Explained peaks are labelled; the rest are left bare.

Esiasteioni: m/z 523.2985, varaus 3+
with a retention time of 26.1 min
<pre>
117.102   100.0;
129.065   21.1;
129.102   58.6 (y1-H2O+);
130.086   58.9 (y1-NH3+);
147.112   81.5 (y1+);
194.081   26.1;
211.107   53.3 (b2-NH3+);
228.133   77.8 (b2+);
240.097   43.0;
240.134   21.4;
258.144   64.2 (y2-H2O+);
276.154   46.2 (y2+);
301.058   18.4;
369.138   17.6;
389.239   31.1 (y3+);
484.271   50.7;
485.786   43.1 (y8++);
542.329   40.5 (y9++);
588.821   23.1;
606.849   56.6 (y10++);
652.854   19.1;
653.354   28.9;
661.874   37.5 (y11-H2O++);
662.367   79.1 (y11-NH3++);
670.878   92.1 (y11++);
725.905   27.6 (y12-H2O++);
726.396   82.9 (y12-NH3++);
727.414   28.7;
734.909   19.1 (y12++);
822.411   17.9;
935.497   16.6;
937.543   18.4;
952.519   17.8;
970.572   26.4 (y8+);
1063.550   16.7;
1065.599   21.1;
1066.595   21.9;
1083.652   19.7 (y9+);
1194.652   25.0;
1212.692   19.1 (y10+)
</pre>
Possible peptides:
  VQQELSRPQILEK: near certain
Molecular formula: C68H118N20O22
Theoretical neutral mass: 1566.8730 Da

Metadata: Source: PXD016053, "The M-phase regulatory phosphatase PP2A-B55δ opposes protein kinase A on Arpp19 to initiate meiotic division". Sample species: Xenopus laevis. The digesting enzyme was trypsin. MS used: Q Exactive Plus.